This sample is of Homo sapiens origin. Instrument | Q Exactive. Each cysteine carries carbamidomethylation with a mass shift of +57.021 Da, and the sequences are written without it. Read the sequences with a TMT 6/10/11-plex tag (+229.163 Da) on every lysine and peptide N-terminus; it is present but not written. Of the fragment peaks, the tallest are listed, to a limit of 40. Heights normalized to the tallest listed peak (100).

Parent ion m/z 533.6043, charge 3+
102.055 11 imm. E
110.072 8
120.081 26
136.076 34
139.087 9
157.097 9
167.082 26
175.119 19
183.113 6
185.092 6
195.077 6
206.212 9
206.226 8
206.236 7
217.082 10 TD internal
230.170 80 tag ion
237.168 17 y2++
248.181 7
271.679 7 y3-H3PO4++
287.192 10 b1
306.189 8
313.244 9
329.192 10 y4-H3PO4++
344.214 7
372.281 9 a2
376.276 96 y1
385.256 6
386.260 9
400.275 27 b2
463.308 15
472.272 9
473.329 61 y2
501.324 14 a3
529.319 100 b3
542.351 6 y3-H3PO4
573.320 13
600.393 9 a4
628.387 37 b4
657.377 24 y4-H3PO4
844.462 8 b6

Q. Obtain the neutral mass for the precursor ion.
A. By the relation M = (m/z − 1.00728) × 3, M is 1597.791 Da.

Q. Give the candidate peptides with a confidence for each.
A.
#1 GLEVTDDS(+79.97)PK, 0.90

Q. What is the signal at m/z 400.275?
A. The peak at m/z 400.275 is the ion b2, which here means the first 2 residues (GL), charge 1+.